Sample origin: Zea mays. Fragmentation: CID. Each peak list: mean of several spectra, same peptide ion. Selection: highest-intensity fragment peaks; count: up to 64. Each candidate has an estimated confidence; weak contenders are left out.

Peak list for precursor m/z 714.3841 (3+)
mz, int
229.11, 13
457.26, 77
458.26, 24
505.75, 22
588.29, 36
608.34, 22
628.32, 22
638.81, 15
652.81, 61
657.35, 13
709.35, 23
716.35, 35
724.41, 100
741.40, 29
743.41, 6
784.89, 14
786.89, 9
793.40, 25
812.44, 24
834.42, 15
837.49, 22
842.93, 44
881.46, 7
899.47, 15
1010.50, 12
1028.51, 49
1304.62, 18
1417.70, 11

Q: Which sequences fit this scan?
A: KQIEEIASEFELPAVPLEV
Reliability: confident

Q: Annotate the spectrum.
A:
457.26 y4
724.41 y7
837.49 y8
628.32 b5
741.40 b6
812.44 b7
899.47 b8
1028.51 b9
588.29 b10²⁺
1304.62 b11
652.81 b11²⁺
1417.70 b12
709.35 b12²⁺
793.40 b14²⁺
842.93 b15²⁺
229.11 y2-H2O
881.46 b8-H2O
1010.50 b9-H2O
505.75 b9-H2O²⁺
834.42 b15-NH3²⁺
458.26 y4 iso1

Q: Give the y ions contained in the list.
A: y4, y7 and y8.

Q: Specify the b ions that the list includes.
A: b5, b6, b7, b8, b9, b10, b11, b12, b14 and b15.